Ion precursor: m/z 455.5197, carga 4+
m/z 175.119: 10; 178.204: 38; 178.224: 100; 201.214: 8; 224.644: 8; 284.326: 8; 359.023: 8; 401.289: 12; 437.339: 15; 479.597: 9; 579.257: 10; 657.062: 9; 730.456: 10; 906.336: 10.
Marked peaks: 175.119 = y(1)+, 401.289 = y(3)+, 730.456 = y(5)+
Sequence: LNEQHQLILSK(+114.04)LLR (0.60)
Measured neutral mass: 1818.050 Da

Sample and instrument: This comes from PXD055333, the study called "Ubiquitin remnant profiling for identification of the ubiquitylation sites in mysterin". Sample origin: Homo sapiens. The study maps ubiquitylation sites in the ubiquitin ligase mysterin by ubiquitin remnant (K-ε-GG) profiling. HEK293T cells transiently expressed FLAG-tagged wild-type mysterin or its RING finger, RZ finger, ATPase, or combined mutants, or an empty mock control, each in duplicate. Sample conditions: strain: HEK293T; material: cells; genotype: mysterin RZ finger mutant (H4509A) overexpression; extract: K-ε-GG ubiquitin remnant peptide enrichment. Digestion was done with trypsin. The peptide ions were fragmented by HCD; the mass spectrometer was Orbitrap Fusion Lumos.